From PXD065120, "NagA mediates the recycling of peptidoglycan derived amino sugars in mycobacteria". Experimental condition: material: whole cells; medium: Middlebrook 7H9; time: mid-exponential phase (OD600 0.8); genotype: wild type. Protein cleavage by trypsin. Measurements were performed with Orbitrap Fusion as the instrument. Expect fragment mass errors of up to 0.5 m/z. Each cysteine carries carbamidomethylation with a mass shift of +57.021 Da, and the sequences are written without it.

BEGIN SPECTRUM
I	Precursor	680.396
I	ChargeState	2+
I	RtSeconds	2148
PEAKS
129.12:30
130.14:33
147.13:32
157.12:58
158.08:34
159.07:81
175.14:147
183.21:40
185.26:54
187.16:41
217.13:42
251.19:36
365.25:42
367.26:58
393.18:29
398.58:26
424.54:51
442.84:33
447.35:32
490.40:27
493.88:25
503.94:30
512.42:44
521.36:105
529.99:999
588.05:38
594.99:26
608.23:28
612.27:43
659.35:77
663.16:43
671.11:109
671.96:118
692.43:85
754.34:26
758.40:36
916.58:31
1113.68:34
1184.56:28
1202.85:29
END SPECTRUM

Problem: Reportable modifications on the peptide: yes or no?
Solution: No.

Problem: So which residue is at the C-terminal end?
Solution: Arginine [R].

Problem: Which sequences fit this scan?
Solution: SVDPLRPLAHVR (99%)

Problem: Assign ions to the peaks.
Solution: y1-H2O 157.12 | a2 159.07 | y1 175.14 | b2 187.16 | y3-H2O 393.18 | b5 512.42 | y9++ 529.99 | precursor-H2O++ 671.11 | y6 692.43

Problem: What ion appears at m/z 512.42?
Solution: m/z 512.42 corresponds to b5, i.e. the first 5 residues (SVDPL), charge 1+.

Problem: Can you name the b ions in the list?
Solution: b2 and b5.